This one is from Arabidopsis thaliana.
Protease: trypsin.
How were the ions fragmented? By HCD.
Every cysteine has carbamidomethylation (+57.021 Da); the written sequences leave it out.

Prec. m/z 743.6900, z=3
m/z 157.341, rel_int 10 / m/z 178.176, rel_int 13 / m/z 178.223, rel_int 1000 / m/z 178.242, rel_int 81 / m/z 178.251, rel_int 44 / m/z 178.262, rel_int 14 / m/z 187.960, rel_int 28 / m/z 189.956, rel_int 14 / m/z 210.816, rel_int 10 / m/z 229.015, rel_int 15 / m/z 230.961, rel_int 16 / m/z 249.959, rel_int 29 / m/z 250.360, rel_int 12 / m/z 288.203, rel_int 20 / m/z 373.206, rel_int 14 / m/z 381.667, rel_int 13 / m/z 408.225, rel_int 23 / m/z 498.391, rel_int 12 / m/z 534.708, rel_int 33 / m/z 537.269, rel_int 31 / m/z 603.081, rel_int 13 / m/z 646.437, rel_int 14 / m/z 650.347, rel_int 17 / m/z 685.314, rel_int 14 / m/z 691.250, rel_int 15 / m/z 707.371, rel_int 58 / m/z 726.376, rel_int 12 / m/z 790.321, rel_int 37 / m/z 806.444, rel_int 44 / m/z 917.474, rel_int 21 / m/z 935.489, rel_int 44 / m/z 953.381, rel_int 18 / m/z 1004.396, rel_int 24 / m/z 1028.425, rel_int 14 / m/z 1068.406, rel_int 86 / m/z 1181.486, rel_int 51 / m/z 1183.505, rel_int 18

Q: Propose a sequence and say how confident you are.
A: M[+15.9949]YDHQVYDLIEVGIENFK
Estimated probability: 99%

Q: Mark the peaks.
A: y3 at 408.225; b8^2+ at 534.708; y4 at 537.269; y5 at 650.347; b5 at 691.250; y6 at 707.371; b6 at 790.321; y7 at 806.444; y8-18 at 917.474; y8 at 935.489; b7 at 953.381; b8 at 1068.406; b9 at 1181.486

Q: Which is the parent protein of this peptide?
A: Ribosome production factor 2 homolog (At3g23620, Q9LUG5), residues 108 to 125 (shared; other genes: 1).

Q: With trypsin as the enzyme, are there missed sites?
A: No, none.

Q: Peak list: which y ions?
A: y3, y4, y5, y6, y7 and y8.